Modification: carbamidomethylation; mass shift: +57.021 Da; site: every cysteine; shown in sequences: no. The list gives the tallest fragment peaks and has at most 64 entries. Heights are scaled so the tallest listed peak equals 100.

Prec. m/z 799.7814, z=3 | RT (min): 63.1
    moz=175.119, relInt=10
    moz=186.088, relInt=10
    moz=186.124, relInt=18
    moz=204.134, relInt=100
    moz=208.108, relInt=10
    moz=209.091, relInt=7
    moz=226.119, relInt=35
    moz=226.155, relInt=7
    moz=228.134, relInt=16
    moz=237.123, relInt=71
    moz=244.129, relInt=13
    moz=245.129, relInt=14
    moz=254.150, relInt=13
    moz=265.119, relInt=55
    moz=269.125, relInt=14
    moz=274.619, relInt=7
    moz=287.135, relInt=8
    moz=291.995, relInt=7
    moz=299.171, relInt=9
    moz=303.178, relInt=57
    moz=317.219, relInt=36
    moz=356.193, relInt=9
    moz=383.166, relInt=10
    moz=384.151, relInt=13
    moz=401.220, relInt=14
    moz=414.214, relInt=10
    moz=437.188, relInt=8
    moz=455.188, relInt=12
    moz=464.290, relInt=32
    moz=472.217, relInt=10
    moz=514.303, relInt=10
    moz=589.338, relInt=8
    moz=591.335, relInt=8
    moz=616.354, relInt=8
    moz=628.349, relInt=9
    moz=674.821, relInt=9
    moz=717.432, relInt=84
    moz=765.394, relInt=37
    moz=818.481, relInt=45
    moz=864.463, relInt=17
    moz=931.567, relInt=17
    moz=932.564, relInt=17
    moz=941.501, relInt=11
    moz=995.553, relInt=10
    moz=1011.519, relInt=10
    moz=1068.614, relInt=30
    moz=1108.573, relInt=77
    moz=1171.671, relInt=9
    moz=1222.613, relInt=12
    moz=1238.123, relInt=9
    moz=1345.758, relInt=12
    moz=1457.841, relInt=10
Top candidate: (carb)-DKNALQNIILYHLTPGVFIGK
Posterior probability: 99%
Lower-ranked matches: none in contention
Modified residues: carbamylation on the N-terminus; Molecular formula: C111H177N29O30; Monoisotopic mass: 2396.3216 Da; Precursor error: +0.3 ppm; Bond coverage: 11 of 20; Protein's organism: Homo sapiens
Annotated peaks: 186.12 (y2-H2O), 204.13 (y2), 254.15 (internal PGV), 269.13 (b2-H2O), 287.14 (b2), 299.17 (internal NAL), 317.22 (y3), 356.19 (internal LQN), 383.17 (b3-H2O), 384.15 (b3-NH3), 401.22 (internal PGVF), 414.21 (internal LYH), 455.19 (b4-NH3), 464.29 (y4), 472.22 (b4), 514.30 (internal PGVFI), 616.35 (y11²⁺), 717.43 (y7), 818.48 (y8), 931.57 (y9), 932.56 (y9 isotope), 1068.61 (y10), 1457.84 (y13)

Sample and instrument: Sample species: Homo sapiens. Sample conditions: material: lung tissue; clinical group: lung squamous cell carcinoma tumor; method: label-free LC-MS/MS, Q Exactive, basic reversed-phase fractionation; fraction: bRPLC fraction 06. The peptides result from digestion with trypsin. Ions fragmented via HCD.